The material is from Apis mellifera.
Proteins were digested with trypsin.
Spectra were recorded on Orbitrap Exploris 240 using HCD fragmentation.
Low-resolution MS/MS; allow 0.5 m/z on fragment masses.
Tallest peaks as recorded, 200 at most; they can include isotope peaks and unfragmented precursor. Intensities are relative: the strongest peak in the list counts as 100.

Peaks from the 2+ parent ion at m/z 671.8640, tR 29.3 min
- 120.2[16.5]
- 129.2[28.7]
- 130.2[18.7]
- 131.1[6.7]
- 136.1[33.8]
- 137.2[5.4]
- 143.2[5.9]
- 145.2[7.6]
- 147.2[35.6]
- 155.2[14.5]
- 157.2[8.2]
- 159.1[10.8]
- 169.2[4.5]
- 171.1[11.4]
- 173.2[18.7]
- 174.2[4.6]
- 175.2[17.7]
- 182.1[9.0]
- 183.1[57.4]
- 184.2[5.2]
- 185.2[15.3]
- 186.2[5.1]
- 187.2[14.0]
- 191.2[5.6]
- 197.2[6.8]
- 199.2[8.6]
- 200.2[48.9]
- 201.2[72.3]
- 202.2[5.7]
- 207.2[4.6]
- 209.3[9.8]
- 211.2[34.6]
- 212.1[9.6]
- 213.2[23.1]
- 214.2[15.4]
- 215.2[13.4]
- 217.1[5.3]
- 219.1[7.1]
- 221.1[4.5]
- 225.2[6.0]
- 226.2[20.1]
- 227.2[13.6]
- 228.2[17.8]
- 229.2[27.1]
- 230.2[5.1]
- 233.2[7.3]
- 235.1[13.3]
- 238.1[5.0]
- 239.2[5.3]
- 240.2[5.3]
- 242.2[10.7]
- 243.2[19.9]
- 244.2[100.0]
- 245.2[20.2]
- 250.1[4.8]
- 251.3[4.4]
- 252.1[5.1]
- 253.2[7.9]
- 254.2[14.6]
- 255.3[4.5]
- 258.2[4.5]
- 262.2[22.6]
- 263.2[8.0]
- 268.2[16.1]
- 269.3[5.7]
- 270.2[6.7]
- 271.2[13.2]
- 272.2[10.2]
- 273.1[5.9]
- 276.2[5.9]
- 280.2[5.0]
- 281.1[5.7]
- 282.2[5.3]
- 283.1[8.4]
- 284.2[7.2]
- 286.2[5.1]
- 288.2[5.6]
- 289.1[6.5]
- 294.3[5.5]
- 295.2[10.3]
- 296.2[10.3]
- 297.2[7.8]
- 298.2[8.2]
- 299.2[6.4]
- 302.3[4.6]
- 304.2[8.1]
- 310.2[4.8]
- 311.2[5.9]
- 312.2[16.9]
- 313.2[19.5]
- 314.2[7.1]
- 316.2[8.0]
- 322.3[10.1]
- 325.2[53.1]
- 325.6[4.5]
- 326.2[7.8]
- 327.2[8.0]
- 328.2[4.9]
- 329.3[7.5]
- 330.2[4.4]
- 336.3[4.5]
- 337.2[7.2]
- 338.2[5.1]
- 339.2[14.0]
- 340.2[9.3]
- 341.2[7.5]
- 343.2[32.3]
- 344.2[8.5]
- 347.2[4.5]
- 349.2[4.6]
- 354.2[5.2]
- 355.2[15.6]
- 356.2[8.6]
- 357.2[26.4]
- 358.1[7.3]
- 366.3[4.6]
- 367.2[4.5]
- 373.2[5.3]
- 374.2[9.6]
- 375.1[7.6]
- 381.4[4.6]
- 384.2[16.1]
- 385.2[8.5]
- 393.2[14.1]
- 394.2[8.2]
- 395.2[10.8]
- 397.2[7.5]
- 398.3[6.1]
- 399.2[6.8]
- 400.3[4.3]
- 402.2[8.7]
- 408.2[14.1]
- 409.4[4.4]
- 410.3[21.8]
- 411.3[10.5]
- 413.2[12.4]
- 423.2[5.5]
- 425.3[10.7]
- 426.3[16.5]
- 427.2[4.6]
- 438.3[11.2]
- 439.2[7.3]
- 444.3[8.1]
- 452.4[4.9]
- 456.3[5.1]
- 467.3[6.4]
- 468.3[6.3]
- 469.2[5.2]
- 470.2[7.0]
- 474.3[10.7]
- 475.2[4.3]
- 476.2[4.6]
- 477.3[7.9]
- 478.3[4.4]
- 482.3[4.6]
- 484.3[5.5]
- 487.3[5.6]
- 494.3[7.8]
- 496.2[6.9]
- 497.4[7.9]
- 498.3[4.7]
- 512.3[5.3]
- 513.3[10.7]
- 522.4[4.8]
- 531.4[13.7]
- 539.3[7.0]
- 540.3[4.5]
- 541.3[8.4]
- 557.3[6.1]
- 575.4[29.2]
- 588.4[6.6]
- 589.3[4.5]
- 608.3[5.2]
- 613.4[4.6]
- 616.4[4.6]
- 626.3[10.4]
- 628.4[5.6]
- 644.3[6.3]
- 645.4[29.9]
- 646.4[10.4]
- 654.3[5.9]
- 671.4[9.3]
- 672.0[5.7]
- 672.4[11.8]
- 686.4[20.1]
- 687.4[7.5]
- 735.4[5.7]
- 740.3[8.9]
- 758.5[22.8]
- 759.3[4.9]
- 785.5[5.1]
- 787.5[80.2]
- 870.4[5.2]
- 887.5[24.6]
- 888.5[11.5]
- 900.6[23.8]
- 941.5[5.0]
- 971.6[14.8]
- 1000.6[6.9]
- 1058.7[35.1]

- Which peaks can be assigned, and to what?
  244.2 is y2+, 201.2 is a2+, 325.2 is b3-H2O+, 147.2 is y1+, 211.2 is b2-H2O+, 343.2 is b3+, 645.4 is y7+, 129.2 is y1-H2O+, 229.2 is b2+, 357.2 is y3+, 887.5 is y9+, 758.5 is y8+, 226.2 is y2-H2O+, 426.3 is y4-H2O+, 531.4 is y5+, 888.5 is y9+ isotope, 438.3 is b4-H2O+, 513.3 is y5-H2O+, 646.4 is y7+ isotope, 444.3 is y4+, 358.1 is y3+ isotope, 1000.6 is y10+, 588.4 is y6+, 557.3 is a5+, 628.4 is y7-NH3+, 456.3 is b4+

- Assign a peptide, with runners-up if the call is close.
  {"EVNIELGGSSIPK": "99%"}

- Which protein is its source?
  Apolipophorins (LOC408961, A0A7M7SQ18), residues 1633 to 1645.